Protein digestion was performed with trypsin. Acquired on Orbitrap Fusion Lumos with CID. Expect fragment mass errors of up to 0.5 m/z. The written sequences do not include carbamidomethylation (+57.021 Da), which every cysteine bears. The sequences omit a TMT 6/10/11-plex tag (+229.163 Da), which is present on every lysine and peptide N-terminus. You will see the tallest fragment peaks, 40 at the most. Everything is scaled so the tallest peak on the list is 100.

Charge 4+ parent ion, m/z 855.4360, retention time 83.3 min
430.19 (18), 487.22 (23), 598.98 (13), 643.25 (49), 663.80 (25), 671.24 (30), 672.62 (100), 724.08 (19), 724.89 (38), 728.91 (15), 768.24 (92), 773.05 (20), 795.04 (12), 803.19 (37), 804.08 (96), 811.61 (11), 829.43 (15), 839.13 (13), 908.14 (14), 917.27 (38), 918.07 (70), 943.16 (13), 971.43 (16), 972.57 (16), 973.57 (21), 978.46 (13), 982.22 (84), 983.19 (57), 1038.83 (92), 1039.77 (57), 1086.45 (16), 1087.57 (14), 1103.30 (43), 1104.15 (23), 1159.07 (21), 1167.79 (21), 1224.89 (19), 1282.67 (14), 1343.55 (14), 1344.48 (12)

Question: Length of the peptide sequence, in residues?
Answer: 28 residues in total.

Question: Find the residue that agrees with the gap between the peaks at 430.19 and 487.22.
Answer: They sit 57.03 apart, and that matches glycine (G) (residue mass 57.02).

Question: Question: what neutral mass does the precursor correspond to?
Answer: The neutral mass is 3417.715 Da, from (m/z − 1.00728) × 4.

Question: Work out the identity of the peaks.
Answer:
803.19	y14++
917.27	y16++
982.22	y17++
1038.83	y18++
1103.30	y19++
1224.89	y21++
978.46	y25+++
430.19	b2
487.22	b3
671.24	b5
971.43	b7
1086.45	b8
1343.55	b10
728.91	b11++
943.16	b15++
829.43	a6
1087.57	b8 isotope
1344.48	b10 isotope

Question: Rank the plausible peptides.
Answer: SLGPSWNDQELEDLASYPLDHHLVQLGR - 99%

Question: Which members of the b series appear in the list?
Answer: b2, b3, b5, b7, b8, b10, b11 and b15.